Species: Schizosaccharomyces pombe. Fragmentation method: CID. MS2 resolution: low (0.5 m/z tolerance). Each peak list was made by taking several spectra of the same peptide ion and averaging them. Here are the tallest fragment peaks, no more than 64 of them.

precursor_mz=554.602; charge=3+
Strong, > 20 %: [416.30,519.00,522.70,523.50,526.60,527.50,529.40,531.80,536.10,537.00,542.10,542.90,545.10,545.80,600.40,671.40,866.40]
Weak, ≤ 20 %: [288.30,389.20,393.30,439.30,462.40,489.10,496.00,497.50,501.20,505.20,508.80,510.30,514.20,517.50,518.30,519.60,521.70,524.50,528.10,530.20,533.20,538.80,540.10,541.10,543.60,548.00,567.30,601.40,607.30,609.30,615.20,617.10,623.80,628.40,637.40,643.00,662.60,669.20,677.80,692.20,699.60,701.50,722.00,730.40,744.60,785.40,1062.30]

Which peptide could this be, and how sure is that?
SDGEGVM(+15.99)NANAALQLR
Match confidence: secure

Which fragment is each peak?
- y(2), 288.30
- b(4), 389.20
- y(3), 416.30
- b(9)++, 439.30
- y(4), 529.40
- b(11)++, 531.80
- b(6), 545.10
- b(12)++, 567.30
- y(5), 600.40
- y(5) 13C, 601.40
- y(11)++, 609.30
- b(13)++, 623.80
- y(12)++, 637.40
- y(6), 671.40
- b(7), 692.20
- y(14)++, 730.40
- b(15)++, 744.60
- y(7), 785.40